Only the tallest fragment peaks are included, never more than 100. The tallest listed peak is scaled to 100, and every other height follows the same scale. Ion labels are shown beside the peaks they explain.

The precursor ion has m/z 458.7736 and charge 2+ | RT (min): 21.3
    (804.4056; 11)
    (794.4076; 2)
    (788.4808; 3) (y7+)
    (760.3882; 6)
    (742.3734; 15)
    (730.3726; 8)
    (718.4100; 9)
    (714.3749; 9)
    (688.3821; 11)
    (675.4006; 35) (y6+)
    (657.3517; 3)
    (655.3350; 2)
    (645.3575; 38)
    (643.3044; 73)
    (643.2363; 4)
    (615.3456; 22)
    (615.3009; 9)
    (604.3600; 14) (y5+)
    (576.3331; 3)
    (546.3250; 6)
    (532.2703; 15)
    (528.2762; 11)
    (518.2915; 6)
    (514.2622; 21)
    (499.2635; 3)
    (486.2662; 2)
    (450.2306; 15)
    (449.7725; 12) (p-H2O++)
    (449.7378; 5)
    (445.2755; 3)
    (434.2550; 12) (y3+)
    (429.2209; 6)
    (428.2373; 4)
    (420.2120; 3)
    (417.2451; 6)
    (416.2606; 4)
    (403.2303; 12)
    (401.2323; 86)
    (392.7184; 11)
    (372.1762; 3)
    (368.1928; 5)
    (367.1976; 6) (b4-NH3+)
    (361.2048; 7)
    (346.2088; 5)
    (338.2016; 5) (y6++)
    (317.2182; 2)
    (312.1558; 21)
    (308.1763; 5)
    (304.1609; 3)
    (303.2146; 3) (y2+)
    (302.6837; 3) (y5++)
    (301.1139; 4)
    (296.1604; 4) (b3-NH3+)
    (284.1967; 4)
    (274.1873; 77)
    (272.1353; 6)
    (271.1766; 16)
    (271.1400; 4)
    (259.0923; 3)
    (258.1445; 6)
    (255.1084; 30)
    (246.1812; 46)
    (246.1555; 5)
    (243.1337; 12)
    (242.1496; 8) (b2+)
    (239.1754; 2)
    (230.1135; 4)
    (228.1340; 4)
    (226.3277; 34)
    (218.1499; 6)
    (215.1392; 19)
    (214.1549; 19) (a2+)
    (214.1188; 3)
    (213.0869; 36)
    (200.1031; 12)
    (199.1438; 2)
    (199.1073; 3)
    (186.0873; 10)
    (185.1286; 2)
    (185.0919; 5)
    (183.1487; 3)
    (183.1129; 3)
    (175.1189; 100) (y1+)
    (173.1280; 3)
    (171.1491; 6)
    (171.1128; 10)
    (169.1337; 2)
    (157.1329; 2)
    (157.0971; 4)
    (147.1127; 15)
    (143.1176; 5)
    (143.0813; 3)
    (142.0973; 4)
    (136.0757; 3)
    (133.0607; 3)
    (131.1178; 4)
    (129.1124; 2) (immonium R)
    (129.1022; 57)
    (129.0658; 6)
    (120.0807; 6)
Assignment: QIAAVMKR
Conf.: 0.99
Calculated monoisotopic mass: 915.5324 Da
Matched intensity: 19%
Cleavages seen: 6 of 7
Source protein: Aspartate aminotransferase, cytoplasmic (Got1, P13221)
Protein positions: 208-215
Organism: Rattus norvegicus
Neutral mass: 915.533 Da

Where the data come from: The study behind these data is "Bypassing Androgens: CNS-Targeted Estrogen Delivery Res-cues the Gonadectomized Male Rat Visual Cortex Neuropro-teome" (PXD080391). Sample source (organism): Rattus norvegicus. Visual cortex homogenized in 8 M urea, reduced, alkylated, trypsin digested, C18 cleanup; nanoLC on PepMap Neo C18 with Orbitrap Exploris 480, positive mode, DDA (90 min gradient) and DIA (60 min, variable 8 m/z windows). Enzymatic digestion was performed using trypsin. The mass spectrometer was Orbitrap Exploris 480.